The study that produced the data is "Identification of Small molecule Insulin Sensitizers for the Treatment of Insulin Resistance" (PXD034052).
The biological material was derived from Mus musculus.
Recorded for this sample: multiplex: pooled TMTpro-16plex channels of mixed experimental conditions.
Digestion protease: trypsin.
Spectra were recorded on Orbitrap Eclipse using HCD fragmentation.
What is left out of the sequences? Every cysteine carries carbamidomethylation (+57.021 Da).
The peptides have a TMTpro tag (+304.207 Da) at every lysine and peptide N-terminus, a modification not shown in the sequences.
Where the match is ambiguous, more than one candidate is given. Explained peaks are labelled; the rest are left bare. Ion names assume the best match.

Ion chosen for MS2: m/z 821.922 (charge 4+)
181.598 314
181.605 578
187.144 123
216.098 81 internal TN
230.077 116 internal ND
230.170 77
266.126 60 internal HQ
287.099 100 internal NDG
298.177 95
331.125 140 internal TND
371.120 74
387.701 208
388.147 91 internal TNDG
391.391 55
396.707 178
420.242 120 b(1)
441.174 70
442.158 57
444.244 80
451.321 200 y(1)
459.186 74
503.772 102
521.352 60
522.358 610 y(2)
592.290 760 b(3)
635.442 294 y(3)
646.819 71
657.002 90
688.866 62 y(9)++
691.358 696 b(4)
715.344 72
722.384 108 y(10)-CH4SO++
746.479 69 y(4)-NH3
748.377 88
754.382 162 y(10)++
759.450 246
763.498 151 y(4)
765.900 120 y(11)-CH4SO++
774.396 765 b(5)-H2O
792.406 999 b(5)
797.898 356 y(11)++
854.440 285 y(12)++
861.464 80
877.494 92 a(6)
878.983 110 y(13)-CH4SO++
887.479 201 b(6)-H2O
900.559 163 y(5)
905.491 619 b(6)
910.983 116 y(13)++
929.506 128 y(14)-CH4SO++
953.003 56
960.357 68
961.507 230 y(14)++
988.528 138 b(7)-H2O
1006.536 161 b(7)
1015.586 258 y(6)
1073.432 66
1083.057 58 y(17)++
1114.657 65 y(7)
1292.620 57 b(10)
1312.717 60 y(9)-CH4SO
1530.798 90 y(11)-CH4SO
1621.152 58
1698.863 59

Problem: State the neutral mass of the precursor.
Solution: The m/z less the proton mass (1.00728), all multiplied by 4, is 3283.659 Da.

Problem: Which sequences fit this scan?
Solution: DGDVTITNDGATILSMM[+15.9949]DVDHQIAK [85%] / DGDVTITNDGATILSM[+15.9949]MDVDHQIAK [15%]
Positional isomers that this scan does not fully resolve.